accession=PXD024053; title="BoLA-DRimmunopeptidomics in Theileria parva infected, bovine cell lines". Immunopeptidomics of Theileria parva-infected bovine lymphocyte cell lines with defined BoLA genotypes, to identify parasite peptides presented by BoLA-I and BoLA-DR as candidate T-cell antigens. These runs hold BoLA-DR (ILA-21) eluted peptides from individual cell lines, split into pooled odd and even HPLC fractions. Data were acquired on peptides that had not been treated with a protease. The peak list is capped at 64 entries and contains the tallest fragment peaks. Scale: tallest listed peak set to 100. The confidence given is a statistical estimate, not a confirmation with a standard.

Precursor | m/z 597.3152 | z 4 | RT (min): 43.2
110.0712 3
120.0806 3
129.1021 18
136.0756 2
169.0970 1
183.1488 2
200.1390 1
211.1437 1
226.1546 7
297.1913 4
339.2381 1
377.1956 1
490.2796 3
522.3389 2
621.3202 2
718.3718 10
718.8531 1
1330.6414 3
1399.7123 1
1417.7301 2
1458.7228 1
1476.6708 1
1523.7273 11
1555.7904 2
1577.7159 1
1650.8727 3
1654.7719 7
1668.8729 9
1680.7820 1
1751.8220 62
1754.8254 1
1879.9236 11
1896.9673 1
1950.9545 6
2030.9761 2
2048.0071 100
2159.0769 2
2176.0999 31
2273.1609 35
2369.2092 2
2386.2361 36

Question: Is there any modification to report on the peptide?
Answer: None to report.

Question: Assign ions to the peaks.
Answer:
y3 +MRA	377.1956
y4 +L	490.2796
y5 +M	621.3202
y6 +P	718.3718
y12++	718.8531
y13 +S	1523.7273
y14 +M	1654.7719
y15 +P	1751.8220
y16 +K	1879.9236
y17 +A	1950.9545
y18 +P	2048.0071
y19 +K	2176.0999
y20 +P	2273.1609
b2 +LP	211.1437
b3 +K	339.2381
b15	1668.8729
b17 +PM	1896.9673
y18-NH3	2030.9761
y19-NH3	2159.0769
b15-H2O	1650.8727
a2	183.1488
prec	2386.2361
int. PA	169.0970
int. AK	200.1390
int. PK	226.1546
int. KPA	297.1913
int. PKPAK	522.3389

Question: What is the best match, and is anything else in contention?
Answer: LPKPAKPMSQMRMATPMLMRA, high

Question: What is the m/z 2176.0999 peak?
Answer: You are looking at y19 at m/z 2176.0999, which corresponds to the last 19 residues (KPAKPMSQMRMATPMLMRA), charge 1+.

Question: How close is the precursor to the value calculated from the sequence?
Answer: Error -0.9 ppm vs. calculated m/z 597.3158.